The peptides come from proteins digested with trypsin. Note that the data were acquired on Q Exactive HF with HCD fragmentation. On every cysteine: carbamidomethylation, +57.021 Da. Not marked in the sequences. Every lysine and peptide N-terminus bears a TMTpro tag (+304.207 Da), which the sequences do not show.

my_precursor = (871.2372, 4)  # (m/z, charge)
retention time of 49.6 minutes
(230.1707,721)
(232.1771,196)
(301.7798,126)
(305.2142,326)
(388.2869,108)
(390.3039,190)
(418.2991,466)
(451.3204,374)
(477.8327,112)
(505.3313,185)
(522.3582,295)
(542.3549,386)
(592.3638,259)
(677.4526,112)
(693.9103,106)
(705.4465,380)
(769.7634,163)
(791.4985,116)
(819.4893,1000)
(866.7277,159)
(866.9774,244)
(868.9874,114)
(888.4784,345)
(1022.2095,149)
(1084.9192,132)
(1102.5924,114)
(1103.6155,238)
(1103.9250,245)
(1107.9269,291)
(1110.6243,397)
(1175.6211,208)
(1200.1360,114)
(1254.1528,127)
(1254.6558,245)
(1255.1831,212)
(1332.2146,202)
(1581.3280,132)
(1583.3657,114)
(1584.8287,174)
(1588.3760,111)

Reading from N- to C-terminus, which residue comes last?
K, lysine.

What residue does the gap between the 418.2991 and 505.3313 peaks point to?
They sit 87.0322 apart, and that matches serine (S) (residue mass 87.0320).

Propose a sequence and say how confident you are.
LSSLNPGSDEKTEETSDEKAK - 90%

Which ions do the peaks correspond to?
y1 (451.3204); y2 (522.3582); y3^2 (477.8327); y4^2 (542.3549); y7^2 (693.9103); y12^3 (769.7634); y14^2 (1255.1831); y16^2 (1332.2146); y16^3 (888.4784); y20^3 (1022.2095); b1 (418.2991); b2 (505.3313); b3 (592.3638); b4 (705.4465); b5 (819.4893); b9 (1175.6211); b11^2 (868.9874); a1 (390.3039); a4 (677.4526); a5 (791.4985); precursor-H2O^4 (866.7277); precursor-NH3^4 (866.9774); tag ion (305.2142)

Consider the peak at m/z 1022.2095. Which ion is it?
At m/z 1022.2095: y20^3, corresponding to the last 20 residues (SSLNPGSDEKTEETSDEKAK), charge 3+.

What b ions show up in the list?
b1, b2, b3, b4, b5, b9 and b11.